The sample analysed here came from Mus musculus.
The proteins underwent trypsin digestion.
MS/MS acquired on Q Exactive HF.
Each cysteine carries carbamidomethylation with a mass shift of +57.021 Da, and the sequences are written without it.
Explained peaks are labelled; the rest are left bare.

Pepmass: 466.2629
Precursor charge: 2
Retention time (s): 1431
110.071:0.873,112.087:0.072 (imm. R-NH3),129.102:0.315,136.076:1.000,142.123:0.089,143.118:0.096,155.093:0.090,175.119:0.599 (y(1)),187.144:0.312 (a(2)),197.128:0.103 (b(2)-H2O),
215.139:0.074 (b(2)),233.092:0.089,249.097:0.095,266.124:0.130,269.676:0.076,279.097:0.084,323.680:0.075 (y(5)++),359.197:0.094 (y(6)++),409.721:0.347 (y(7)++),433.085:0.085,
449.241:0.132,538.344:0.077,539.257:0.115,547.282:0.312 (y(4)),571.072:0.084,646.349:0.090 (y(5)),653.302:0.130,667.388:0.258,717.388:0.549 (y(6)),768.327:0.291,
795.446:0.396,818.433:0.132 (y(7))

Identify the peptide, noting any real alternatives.
LTAVEKDR
Reliability: 0.99